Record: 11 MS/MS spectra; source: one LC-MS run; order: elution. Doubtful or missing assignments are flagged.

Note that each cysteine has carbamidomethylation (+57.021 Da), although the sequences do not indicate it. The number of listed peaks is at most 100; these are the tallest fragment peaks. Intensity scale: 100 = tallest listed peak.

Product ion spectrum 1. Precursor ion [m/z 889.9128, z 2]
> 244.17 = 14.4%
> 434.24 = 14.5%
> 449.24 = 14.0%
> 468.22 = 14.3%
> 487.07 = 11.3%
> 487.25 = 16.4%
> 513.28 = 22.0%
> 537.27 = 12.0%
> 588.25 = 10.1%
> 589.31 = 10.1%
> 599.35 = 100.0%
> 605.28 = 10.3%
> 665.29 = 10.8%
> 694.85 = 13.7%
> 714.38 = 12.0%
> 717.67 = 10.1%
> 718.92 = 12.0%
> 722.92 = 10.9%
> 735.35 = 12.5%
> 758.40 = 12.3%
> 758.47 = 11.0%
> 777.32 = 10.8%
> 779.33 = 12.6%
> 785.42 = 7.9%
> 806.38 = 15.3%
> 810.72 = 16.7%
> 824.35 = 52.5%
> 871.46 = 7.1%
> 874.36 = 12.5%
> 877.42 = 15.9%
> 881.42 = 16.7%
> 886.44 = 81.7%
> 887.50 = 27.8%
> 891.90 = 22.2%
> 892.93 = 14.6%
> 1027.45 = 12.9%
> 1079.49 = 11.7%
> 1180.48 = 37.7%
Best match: GKFTSDEDNADPEVVR
P(correct): 0.90
Annotation: 434.24 -> b4 | 599.35 -> y5 | 714.38 -> y6 | 785.42 -> y7 | 1180.48 -> b11

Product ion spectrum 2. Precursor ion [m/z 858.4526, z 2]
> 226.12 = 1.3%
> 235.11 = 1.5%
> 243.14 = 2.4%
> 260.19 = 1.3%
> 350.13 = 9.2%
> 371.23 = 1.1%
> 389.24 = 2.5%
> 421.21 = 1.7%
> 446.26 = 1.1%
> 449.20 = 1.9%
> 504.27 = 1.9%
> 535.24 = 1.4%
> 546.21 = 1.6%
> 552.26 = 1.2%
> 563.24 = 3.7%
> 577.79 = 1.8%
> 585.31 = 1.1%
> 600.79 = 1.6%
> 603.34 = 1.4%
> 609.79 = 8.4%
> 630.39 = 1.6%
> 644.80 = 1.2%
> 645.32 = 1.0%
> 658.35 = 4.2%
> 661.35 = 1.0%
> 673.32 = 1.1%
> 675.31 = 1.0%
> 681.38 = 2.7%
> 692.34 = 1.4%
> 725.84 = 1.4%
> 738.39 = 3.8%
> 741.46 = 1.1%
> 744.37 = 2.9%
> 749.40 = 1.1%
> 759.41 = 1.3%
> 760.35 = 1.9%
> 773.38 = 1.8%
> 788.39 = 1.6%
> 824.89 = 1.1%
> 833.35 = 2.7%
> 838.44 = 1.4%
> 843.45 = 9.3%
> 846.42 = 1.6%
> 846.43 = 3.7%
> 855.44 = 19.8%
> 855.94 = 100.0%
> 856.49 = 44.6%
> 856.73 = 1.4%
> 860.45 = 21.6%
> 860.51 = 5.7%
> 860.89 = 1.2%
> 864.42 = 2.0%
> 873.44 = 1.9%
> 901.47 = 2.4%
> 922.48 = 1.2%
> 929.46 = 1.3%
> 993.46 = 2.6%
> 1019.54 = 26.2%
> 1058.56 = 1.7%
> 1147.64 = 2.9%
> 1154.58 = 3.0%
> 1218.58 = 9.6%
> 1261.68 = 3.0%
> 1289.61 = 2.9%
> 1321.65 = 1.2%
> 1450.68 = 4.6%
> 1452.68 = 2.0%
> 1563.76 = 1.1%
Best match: VTILECVKDPDASIR
P(correct): 0.90
Annotation: 645.32 -> y11++ | 658.35 -> y6 | 749.40 -> y13-H2O++ | 773.38 -> y7 | 901.47 -> y8 | 1058.56 -> b9 | 1289.61 -> y11

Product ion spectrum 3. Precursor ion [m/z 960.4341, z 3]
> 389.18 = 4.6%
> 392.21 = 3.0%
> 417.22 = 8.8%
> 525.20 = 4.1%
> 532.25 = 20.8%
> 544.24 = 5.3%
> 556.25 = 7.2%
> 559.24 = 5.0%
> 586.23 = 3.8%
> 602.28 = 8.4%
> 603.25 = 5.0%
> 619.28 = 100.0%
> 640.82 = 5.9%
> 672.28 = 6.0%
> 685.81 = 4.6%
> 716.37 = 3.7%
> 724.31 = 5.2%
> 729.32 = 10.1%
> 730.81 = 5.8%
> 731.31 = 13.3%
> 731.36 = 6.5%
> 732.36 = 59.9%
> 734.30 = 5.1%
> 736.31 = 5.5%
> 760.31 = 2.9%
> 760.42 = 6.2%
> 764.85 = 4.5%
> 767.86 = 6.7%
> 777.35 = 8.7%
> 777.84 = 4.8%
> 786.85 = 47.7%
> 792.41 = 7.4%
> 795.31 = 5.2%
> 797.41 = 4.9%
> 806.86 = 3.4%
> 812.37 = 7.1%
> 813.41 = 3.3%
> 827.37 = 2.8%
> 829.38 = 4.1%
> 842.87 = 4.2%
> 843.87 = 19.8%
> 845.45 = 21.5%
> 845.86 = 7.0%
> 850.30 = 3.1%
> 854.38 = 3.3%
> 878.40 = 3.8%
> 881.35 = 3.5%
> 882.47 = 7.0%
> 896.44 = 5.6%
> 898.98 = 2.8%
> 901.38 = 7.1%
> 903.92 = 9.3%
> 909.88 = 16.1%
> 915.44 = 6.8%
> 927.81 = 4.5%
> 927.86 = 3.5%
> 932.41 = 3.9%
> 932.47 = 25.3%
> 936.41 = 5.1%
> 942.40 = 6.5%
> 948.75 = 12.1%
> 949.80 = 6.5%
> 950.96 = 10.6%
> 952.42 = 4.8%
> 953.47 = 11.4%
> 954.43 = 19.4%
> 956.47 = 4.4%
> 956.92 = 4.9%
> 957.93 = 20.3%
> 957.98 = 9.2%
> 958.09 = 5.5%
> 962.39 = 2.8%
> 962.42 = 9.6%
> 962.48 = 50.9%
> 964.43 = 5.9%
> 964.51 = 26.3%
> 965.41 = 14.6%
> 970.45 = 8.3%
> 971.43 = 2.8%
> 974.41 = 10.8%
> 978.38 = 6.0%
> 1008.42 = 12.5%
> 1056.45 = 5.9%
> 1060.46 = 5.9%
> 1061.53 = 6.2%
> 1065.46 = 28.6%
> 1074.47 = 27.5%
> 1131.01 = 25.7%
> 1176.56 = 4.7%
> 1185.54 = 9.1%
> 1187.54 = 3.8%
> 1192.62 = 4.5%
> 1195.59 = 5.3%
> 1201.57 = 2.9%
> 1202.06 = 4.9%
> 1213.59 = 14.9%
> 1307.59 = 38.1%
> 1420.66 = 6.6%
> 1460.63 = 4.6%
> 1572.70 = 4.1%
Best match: VAM(+15.99)THPM(+15.99)AVTNCNIDMESLISDQNR
P(correct): 0.98
Annotation: 417.22 -> y3 | 532.25 -> y4 | 556.25 -> b5 | 619.28 -> y5 | 732.36 -> y6 | 767.86 -> y13++ | 777.84 -> b14-H2O++ | 786.85 -> b14++ | 845.45 -> y7 | 901.38 -> b16-NH3++ | 909.88 -> b16++ | 915.44 -> y8-NH3 | 932.47 -> y8 | 952.42 -> b9-H2O | 954.43 -> precursor-H2O+++ | 965.41 -> b17-H2O++ | 970.45 -> b9 | 974.41 -> b17++ | 1061.53 -> y9 | 1065.46 -> b19-H2O++ | 1074.47 -> b19++ | 1131.01 -> b20++ | 1185.54 -> b11 | 1307.59 -> y11 | 1420.66 -> y12 | 1572.70 -> b14

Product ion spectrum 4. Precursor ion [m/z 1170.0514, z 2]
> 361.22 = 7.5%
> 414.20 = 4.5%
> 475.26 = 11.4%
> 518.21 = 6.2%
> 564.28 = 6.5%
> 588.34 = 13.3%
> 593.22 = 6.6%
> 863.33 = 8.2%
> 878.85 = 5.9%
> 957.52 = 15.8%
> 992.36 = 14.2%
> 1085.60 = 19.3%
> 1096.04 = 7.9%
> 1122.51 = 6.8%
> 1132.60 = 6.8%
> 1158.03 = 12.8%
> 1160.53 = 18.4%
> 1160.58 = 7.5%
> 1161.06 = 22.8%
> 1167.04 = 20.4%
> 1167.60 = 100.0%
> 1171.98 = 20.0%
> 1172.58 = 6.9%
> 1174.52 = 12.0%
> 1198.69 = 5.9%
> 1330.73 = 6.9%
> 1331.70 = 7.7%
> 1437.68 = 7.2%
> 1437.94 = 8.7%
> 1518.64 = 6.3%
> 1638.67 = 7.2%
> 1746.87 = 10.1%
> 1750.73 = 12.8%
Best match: EQDGYSNSEMLQQQILNVSR
P(correct): 0.90
Annotation: 361.22 -> y3 | 475.26 -> y4 | 588.34 -> y5 | 593.22 -> b5 | 992.36 -> b9-H2O | 1085.60 -> y9 | 1198.69 -> y10 | 1638.67 -> b14 | 1746.87 -> y15

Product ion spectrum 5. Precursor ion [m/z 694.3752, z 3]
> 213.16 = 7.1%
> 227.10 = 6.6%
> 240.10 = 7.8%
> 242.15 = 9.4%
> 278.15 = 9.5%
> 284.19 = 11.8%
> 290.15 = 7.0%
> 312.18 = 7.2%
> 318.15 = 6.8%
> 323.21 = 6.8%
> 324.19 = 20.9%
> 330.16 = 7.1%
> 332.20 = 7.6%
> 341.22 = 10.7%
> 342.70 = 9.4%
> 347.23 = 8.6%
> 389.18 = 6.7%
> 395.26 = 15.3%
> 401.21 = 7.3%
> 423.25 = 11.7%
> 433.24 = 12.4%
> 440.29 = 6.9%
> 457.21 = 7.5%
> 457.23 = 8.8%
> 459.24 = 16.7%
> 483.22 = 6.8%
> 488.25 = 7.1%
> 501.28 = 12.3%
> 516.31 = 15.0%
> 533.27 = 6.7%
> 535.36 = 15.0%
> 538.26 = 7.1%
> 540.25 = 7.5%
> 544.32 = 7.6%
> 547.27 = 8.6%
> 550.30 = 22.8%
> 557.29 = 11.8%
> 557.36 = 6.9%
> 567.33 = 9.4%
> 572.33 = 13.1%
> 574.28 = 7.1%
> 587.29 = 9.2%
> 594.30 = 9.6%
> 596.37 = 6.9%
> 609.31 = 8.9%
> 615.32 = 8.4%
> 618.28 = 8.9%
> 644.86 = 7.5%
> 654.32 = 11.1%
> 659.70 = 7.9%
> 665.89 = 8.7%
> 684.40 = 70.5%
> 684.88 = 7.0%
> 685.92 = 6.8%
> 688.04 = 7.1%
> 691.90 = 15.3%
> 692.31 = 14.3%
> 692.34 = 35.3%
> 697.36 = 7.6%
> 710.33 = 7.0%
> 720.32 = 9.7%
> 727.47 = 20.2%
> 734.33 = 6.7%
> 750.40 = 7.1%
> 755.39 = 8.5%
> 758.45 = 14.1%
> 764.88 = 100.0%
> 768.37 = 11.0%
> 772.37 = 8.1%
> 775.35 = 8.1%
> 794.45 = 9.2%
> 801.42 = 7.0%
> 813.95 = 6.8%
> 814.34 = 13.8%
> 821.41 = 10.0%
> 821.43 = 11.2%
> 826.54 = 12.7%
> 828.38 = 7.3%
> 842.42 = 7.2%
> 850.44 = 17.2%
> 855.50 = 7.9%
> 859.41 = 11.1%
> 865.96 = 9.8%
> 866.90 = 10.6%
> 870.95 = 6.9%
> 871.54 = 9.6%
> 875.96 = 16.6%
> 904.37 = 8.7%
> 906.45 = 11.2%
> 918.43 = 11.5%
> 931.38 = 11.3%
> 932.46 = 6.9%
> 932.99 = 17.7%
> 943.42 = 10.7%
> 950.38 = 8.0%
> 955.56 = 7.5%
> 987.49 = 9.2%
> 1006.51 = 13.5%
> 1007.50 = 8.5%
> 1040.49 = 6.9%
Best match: QIVVLPEAGPATGFELFHR
P(correct): 0.90
Annotation: 242.15 -> b2 | 278.15 -> y4-NH3++ | 312.18 -> y2 | 324.19 -> b3-NH3 | 341.22 -> b3 | 423.25 -> b4-NH3 | 440.29 -> b4 | 459.24 -> y3 | 535.36 -> b5-H2O | 572.33 -> y4 | 764.88 -> y14++ | 821.43 -> y15++ | 870.95 -> y16++ | 1006.51 -> y8

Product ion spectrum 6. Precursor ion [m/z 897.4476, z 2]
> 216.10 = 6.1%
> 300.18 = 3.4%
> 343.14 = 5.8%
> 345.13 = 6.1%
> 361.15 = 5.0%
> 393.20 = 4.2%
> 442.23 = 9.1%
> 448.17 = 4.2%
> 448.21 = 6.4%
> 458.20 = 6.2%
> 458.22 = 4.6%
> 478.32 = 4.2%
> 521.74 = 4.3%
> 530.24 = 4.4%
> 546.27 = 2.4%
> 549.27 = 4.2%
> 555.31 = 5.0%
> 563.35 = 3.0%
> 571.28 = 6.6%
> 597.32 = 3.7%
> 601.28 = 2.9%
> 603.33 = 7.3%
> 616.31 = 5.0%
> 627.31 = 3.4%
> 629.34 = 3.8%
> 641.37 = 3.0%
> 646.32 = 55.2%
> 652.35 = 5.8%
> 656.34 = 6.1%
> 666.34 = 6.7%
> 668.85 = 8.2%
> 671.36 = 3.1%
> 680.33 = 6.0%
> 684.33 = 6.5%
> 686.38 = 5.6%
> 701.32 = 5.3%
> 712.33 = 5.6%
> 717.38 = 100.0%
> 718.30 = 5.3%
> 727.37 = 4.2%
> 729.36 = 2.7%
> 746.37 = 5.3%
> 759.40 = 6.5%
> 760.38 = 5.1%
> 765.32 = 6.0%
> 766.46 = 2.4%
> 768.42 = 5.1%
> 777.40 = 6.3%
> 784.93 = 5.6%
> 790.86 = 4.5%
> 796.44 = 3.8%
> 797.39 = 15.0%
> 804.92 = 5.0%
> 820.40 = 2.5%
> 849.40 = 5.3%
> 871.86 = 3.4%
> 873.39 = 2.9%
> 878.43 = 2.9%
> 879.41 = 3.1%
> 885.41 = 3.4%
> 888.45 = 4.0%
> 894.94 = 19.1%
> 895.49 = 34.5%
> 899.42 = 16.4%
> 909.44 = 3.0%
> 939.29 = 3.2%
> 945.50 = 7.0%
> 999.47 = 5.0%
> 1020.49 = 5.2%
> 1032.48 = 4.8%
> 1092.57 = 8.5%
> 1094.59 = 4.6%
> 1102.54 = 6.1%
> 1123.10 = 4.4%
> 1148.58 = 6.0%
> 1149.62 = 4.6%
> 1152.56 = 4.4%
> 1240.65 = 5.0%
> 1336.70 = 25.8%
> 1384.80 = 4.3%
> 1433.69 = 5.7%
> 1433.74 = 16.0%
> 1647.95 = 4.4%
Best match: LSCPPFFSVIPDTTGR
P(correct): 0.99
Annotation: 343.14 -> b3-H2O | 361.15 -> b3 | 549.27 -> y5 | 646.32 -> y6 | 668.85 -> y12++ | 684.33 -> b6-H2O | 717.38 -> y13++ | 759.40 -> y7 | 797.39 -> y14++ | 849.40 -> b7 | 888.45 -> precursor-H2O++ | 945.50 -> y9 | 1092.57 -> y10 | 1148.58 -> b10 | 1336.70 -> y12 | 1433.74 -> y13

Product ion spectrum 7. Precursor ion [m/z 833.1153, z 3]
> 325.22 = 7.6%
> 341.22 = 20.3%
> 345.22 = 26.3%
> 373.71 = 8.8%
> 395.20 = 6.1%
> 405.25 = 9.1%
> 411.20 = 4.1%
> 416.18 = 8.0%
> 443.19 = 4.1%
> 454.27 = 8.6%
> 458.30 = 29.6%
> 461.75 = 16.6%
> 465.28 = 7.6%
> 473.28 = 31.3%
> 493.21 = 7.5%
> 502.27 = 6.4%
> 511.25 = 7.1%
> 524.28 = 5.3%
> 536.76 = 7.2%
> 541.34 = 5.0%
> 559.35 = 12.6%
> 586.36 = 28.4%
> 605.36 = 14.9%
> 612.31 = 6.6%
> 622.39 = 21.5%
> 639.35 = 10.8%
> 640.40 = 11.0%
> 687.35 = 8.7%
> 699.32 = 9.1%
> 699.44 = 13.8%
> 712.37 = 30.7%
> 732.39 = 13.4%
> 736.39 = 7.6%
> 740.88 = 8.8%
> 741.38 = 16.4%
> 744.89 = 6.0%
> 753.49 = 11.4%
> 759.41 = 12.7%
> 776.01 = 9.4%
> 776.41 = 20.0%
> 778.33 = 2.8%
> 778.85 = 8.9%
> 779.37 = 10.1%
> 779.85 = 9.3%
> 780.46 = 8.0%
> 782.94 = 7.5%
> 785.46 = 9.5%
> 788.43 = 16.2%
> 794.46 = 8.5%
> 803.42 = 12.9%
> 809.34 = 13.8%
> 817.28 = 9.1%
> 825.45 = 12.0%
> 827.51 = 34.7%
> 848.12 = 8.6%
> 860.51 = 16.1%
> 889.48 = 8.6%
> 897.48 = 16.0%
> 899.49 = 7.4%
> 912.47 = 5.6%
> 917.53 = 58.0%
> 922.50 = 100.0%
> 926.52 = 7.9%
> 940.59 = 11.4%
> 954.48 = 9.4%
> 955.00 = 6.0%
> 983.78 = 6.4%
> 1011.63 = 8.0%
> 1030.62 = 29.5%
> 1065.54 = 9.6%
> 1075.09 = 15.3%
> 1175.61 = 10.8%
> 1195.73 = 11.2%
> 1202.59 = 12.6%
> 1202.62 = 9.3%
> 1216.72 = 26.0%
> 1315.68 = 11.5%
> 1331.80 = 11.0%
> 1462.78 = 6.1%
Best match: KVSPGDVVEFSGIFLPIPYTGFK
P(correct): 0.90
Annotation: 461.75 -> y8++ | 712.37 -> y6 | 788.43 -> b15++ | 825.45 -> y7 | 899.49 -> y16-NH3++ | 922.50 -> y8 | 1202.62 -> b12 | 1315.68 -> b13 | 1462.78 -> b14

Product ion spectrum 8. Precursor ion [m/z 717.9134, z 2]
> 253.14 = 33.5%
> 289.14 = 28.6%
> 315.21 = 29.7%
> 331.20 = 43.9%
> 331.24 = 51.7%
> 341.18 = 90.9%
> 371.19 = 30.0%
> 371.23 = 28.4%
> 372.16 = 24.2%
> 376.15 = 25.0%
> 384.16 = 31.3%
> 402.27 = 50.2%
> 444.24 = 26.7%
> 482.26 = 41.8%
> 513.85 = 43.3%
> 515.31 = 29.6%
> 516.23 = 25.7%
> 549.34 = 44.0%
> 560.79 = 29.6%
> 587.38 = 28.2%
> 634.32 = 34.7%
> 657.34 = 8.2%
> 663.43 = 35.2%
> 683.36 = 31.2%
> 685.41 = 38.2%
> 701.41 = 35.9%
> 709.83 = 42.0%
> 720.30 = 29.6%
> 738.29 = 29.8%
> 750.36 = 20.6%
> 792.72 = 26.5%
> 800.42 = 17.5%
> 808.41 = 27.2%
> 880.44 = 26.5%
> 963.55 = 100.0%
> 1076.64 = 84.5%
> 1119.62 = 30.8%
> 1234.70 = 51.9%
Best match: SLSALSDVIFALAK
P(correct): 0.90
Annotation: 331.24 -> y3 | 341.18 -> b4-H2O | 402.27 -> y4 | 549.34 -> y5 | 963.55 -> y9 | 1076.64 -> y10 | 1234.70 -> y12

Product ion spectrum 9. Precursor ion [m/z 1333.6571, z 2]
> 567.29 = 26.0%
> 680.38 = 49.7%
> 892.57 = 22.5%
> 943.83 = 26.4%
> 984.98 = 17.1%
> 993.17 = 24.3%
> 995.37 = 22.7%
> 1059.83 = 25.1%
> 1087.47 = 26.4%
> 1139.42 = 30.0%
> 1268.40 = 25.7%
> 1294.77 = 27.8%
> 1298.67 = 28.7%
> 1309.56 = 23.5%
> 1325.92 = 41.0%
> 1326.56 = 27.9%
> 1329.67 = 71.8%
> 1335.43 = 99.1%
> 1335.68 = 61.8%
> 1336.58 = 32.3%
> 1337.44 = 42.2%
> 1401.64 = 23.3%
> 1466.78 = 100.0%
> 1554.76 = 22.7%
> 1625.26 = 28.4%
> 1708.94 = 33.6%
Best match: (-17.03)-QAFEDNSLAGAIGLGGSGGTSLISSAFR
P(correct): 0.60
Annotation: 567.29 -> y5 | 680.38 -> y6 | 1087.47 -> b11 | 1466.78 -> y16

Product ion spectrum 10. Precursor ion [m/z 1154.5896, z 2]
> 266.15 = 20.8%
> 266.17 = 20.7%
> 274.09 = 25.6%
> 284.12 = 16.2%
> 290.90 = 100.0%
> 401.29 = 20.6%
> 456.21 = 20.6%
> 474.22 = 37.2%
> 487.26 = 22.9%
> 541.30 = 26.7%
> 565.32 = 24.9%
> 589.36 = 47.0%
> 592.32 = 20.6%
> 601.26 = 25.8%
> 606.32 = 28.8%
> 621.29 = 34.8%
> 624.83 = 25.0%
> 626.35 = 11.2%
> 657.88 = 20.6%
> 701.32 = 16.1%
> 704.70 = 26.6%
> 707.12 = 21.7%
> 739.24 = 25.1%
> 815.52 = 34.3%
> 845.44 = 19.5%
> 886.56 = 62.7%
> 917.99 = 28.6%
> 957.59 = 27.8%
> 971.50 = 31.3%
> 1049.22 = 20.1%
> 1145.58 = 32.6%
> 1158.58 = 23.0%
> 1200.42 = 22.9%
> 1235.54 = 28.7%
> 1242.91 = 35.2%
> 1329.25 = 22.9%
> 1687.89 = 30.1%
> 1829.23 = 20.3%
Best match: DSTGIFWDNDSLAALLSLELK
P(correct): 0.90
Annotation: 456.21 -> b5-H2O | 474.22 -> b5 | 589.36 -> y5 | 621.29 -> b6 | 815.52 -> y7 | 886.56 -> y8 | 917.99 -> y16++ | 957.59 -> y9 | 1145.58 -> precursor-H2O++ | 1687.89 -> y15

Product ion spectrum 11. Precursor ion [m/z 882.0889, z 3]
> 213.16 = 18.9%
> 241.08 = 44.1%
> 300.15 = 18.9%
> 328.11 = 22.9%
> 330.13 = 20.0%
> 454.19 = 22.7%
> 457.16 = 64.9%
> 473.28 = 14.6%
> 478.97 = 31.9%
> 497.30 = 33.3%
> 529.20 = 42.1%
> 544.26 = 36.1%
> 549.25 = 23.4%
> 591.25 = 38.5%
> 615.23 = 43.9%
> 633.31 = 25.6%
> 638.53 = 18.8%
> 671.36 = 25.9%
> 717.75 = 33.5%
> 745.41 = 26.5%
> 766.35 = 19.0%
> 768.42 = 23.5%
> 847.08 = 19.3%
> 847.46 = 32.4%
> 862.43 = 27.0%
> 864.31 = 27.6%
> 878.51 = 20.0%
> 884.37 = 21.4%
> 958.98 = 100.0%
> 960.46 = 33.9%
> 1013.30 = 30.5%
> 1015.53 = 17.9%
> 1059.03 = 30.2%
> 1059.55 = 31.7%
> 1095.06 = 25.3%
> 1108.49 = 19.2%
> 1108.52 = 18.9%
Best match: (-17.03)-QSEEASIDDLMELVQQIVAFHMK
P(correct): 0.90
Annotation: 328.11 -> b3 | 330.13 -> int EEA | 457.16 -> b4 | 615.23 -> b6 | 633.31 -> y5 | 958.98 -> y16++ | 1015.53 -> y17++ | 1059.03 -> y18++

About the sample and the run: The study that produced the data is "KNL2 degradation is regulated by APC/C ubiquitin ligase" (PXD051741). Organism(s): Arabidopsis thaliana. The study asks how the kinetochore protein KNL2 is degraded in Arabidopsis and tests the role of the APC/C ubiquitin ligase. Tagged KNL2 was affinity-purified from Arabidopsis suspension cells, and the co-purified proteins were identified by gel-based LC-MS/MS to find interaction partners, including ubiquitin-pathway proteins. Conditions of this sample: extract: IgG bead affinity purification, in-gel tryptic digest. Enzymatic digestion was performed using trypsin. Note that the instrument was maXis.